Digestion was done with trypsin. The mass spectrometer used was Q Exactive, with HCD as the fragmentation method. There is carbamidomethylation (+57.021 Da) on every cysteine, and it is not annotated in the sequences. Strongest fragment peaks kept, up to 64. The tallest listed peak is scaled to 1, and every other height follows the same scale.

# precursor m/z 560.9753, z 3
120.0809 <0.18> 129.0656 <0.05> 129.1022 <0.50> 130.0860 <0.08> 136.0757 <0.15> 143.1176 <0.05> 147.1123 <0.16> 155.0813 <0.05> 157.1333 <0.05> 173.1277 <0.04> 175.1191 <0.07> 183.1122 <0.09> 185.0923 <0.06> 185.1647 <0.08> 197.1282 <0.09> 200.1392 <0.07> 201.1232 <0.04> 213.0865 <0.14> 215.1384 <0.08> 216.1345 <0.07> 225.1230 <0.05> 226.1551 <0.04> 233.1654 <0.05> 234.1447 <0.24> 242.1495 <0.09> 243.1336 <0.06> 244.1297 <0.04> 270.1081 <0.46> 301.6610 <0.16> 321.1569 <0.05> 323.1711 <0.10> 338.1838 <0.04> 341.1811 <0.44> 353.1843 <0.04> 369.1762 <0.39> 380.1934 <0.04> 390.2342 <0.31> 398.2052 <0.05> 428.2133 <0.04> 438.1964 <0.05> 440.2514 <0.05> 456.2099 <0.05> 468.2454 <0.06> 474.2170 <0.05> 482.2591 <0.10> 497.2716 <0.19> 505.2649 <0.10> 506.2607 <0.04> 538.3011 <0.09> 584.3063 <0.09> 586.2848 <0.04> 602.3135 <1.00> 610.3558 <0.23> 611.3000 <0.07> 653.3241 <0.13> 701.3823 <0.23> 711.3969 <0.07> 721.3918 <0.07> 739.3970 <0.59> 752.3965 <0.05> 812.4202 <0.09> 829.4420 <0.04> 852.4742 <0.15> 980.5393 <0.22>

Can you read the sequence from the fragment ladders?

Precursor m/z 560.9753 at 3+ works out to 1679.904 Da neutral mass.

y series, read from the C-terminus, starting from water plus a proton (19.018):
y1 147.1123: +128.0945 = K
y2 234.1447: +87.0324 = S
y ion 390.2342: +156.0895 = perhaps R, or G + V (order unknown)
y ion 505.2649: +115.0307 = D
y ion 602.3135: +97.0486 = P
y ion 701.3823: +99.0688 = V
y ion 829.4420: +128.0597 = Q
Between the last y ion and the whole peptide (MH+): 851.47 = a stretch of undetermined residues

b fragments, read from the N-terminus, starting with one proton (1.007):
b2 226.1551: +225.1478 = perhaps K + P (order unknown)
b4 398.2052: +172.0501 = perhaps D + G (order unknown)
b5 497.2716: +99.0664 = V
b6 610.3558: +113.0842 = L/I
b7 739.3970: +129.0412 = E
b8 852.4742: +113.0772 = L/I
b9 980.5393: +128.0651 = Q

The steps fix (225.1478 Da)(172.0501 Da)VLELQVPD(156.0895 Da)SK, where a mass stands for residues that they leave open. Read L as L or I.

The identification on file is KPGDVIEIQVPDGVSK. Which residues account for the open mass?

Gap 225.1478 -> KP (225.148)
Gap 172.0501 -> GD (172.048)
Gap 156.0895 -> GV (156.090)
Total: 1679.909 Da calculated, 1679.904 Da from the precursor.

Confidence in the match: near certain
Assigned peaks: y1-H2O at 129.1022, y1-NH3 at 130.0860, y1 at 147.1123, int(PG) at 155.0813, int(PD-CO) at 185.0923, int(VP) at 197.1282, int(PD) at 213.0865, int(IE-CO) at 215.1384, y2-H2O at 216.1345, int(IE-H2O) at 225.1230, b2 at 226.1551, y2 at 234.1447, int(IQ) at 242.1495, int(IE) at 243.1336, y5-H2O++ at 244.1297, int(PGD) at 270.1081, y6++ at 301.6610, int(PGDV) at 369.1762, b4-H2O at 380.1934, y4 at 390.2342, b4 at 398.2052, int(PDGVS) at 456.2099, b9-NH3++ at 482.2591, b5 at 497.2716, y5 at 505.2649, y6-H2O at 584.3063, y6 at 602.3135, b6 at 610.3558, int(PGDVIE) at 611.3000, y7 at 701.3823, b7-H2O at 721.3918, b7 at 739.3970, y8-NH3 at 812.4202, y8 at 829.4420, b8 at 852.4742, b9 at 980.5393